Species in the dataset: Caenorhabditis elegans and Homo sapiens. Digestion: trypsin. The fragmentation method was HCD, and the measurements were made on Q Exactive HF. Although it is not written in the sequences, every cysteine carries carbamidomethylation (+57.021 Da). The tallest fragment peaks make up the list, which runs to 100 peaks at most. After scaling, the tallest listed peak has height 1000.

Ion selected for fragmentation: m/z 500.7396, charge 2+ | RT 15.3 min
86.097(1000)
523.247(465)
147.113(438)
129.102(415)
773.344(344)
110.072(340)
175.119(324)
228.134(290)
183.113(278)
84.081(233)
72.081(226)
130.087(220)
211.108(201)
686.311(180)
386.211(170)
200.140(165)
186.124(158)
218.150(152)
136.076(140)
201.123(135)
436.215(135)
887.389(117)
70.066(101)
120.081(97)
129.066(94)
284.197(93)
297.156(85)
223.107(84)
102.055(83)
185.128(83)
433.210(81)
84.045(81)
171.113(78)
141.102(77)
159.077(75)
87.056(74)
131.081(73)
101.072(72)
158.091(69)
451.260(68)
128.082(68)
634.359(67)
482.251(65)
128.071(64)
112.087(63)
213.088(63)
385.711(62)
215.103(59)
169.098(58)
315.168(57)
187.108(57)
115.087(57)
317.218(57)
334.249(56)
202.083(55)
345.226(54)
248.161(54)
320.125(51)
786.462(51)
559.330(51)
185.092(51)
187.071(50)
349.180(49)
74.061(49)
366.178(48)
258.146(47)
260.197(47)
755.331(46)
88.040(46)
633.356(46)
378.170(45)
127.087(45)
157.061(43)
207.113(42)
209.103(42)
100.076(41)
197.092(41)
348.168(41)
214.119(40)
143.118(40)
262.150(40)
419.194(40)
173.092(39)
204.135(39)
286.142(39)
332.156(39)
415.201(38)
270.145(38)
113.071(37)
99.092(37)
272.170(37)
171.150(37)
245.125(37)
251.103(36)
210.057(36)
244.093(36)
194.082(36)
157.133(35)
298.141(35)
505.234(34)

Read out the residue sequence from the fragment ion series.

Converting the precursor at m/z 500.7396 (2+) to neutral mass gives 999.465 Da.

y ions: C-terminus first, starting mass water plus a proton (19.018):
y1 175.119: +156.101 = R
y2 262.150: +87.031 = S
y3 349.180: +87.030 = S
y4 436.215: +87.035 = S
y5 523.247: +87.032 = S
y6 686.311: +163.064 = Y
y7 773.344: +87.033 = S
y8 887.389: +114.045 = N
Delta mass, final y ion to intact peptide (MH+): 113.08 = L/I

We read the b series from the N-terminus, starting from a proton (1.007):
b2 228.134: +227.127 = possibly A + R, or L/I + N, or Q + V
b3 315.168: +87.034 = S

Peptide: LNSYSSSSR | calculated mass: 999.462 Da. The mass differences alone cannot distinguish L from I.

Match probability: 0.99
Interpreted peaks: {"175.119": "y1", "262.150": "y2", "349.180": "y3", "436.215": "y4", "523.247": "y5", "686.311": "y6", "773.344": "y7", "887.389": "y8", "228.134": "b2", "315.168": "b3", "158.091": "y1-NH3", "245.125": "y2-NH3", "332.156": "y3-NH3", "505.234": "y5-H2O", "755.331": "y7-H2O", "378.170": "y7-H2O^2", "211.108": "b2-NH3", "297.156": "b3-H2O", "298.141": "b3-NH3", "200.140": "a2", "86.097": "immonium L/I", "87.056": "immonium N", "112.087": "immonium R-NH3", "136.076": "immonium Y"}